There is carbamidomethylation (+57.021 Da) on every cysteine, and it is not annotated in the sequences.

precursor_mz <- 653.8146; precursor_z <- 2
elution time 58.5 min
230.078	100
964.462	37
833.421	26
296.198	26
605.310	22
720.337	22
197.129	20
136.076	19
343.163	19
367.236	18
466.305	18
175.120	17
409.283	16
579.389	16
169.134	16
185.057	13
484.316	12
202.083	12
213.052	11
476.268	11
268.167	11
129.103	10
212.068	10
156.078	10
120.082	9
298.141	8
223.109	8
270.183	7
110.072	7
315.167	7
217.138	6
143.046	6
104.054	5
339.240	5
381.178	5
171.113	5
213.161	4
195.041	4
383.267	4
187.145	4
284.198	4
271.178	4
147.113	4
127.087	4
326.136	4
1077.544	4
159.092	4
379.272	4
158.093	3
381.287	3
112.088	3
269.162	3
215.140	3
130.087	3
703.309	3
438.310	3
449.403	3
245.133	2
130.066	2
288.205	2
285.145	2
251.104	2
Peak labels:
  175.120 y1
  288.205 y2
  476.268 y4
  605.310 y5
  720.337 y6
  833.421 y7
  964.462 y8
  1077.544 y9
  230.078 b2
  343.163 b3
  158.093 y1-NH3
  271.178 y2-NH3
  703.309 y6-NH3
  212.068 b2-H2O
  213.052 b2-NH3
  326.136 b3-NH3
  202.083 a2
  315.167 a3
  217.138 internal IM-CO
  245.133 internal IM
  104.054 imm(M)
  112.088 imm(R-NH3)
Top candidate: DNIMLDEGMLR (almost certain, 99%)
Modifications: none
Molecular formula: C53H91N15O19S2
Calculated monoisotopic mass: 1305.6057 Da
Precursor error: +6.8 ppm
Explained intensity: 50%
Cleavages seen: 8 of 10
Source protein: Complement C8 alpha chain (C8A, A0A5F5PQS3)
Protein positions: 309-319
Residues the ladder does not order: D1-N2, G8-M9

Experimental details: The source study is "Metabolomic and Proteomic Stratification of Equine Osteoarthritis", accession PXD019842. Sample: Equus caballus. Recorded for this sample: material: synovial fluid; extract: ProteoMiner depleted. Digested with trypsin. Which instrument? Q Exactive.